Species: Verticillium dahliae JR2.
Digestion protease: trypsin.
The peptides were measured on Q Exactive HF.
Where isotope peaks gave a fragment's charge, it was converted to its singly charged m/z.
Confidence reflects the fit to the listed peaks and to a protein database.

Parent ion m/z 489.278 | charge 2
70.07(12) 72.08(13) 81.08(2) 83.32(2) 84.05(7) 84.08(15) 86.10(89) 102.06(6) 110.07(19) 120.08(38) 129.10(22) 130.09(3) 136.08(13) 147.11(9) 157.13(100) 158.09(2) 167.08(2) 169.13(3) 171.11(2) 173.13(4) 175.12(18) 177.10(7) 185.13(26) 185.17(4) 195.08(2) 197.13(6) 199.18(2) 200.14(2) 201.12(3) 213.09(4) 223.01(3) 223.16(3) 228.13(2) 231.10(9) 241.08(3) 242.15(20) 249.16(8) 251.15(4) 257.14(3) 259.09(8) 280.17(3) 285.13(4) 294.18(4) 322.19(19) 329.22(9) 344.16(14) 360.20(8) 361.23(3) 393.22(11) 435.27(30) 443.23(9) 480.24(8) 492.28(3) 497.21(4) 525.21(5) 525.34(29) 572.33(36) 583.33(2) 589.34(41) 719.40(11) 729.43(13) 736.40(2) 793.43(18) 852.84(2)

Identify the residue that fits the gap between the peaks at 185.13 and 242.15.
The residue mass of glycine (G) is 57.02, which matches the gap of 57.02.

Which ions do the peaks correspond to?
147.11 is y1+ +K | 393.22 is y3+ +M[Oxidation]V | 492.28 is y4+ +V | 589.34 is y5+ +P | 736.40 is y6+ +F | 793.43 is y7+ +G | 185.13 is b2+ +AI | 242.15 is b3+ +G | 129.10 is y1-H2O+ | 130.09 is y1-NH3+ | 329.22 is y3-CH4SO+ | 525.34 is y5-CH4SO+ | 729.43 is y7-CH4SO+ | 157.13 is a2+ | 169.13 is PV-CO internal | 171.11 is IG internal | 197.13 is PV internal | 344.16 is PVM[Oxidation] internal | 443.23 is PVM[Oxidation]V internal | 70.07 is imm P | 72.08 is imm V | 84.08 is imm K-NH3 | 86.10 is imm L/I | 120.08 is imm F

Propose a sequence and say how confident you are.
AIGFPVM[Oxidation]VK (99%)

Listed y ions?
y1, y3, y4, y5, y6 and y7.

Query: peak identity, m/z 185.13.
The peak at m/z 185.13 is b2+: the first 2 residues (AI), charge 1+.

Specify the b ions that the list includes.
b2 and b3.